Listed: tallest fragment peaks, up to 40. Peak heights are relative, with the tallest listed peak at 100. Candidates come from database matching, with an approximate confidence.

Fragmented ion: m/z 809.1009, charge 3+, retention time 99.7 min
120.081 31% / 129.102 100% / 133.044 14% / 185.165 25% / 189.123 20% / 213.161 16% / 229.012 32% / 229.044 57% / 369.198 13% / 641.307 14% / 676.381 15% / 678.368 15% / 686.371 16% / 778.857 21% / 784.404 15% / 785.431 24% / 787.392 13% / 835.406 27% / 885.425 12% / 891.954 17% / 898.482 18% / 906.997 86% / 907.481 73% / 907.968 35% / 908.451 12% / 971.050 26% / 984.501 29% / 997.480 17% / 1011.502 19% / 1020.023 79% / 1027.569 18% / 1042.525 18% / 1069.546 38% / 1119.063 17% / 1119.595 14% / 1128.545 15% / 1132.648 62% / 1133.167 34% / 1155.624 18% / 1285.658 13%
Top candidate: KTLVDEVQELEAKSQDPGAVVLG (highly likely, 90%)
Modifications: none
Taxon: Homo sapiens
Residues whose order the peaks leave open: K1-E6, Q8-E9, E11-A12, K13-G18, L22-G23
Labelled peaks:
| m/z | ion |
|---|---|
| 189.123 | y2 +LG |
| 686.371 | b6 |
| 785.431 | b7 +V |
| 1042.525 | b9 +QE |
| 1155.624 | b10 +L |
| 678.368 | b12++ +EA |
| 984.501 | b18++ |
| 1020.023 | b19++ +A |
| 1069.546 | b20++ +V |
| 1011.502 | b19-NH3++ |

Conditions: The sample derives from Homo sapiens. Recorded for this sample: material: frontal cortex; clinical group: Alzheimer's disease. Digestion protease: Lys-N. The mass spectrometer used was Orbitrap Eclipse, with HCD as the fragmentation method.